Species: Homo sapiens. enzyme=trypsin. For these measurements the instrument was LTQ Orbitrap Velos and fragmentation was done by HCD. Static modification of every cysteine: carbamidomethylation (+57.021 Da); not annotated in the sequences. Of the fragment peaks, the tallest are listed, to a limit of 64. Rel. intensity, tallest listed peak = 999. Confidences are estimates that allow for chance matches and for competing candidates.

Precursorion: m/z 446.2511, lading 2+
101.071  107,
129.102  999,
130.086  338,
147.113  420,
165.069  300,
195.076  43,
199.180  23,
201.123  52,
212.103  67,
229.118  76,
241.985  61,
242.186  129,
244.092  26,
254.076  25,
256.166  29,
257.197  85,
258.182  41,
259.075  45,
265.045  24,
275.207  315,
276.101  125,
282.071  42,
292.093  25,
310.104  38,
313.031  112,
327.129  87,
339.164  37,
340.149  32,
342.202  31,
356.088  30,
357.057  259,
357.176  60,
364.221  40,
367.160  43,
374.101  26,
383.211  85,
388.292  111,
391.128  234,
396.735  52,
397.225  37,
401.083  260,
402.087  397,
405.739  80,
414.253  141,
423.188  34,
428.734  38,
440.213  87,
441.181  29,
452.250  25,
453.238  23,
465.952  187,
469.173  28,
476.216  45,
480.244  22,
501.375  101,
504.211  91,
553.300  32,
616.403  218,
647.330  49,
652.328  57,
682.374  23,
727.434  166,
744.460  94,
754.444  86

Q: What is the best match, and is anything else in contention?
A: M(ox)QDLLKK - firm

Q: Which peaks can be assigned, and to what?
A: 101.071 (Q immonium), 129.102 (y1-H2O+), 130.086 (y1-NH3+), 147.113 (y1+), 212.103 (b2-CH4SO+), 257.197 (y2-H2O+), 258.182 (y2-NH3+), 259.075 (b2-NH3+), 275.207 (y2+), 276.101 (b2+), 327.129 (b3-CH4SO+), 342.202 (DLL internal), 357.176 (QDL internal), 364.221 (y6-NH3++), 374.101 (b3-NH3+), 388.292 (y3+), 391.128 (b3+), 414.253 (precursor-CH4SO++), 440.213 (b4-CH4SO+), 476.216 (a4+), 501.375 (y4+), 504.211 (b4+), 553.300 (b5-CH4SO+), 616.403 (y5+), 727.434 (y6-NH3+), 744.460 (y6+)

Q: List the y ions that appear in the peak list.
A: y1, y2, y3, y4, y5 and y6.

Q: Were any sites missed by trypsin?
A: The chain stayed uncut after K6, which makes 1.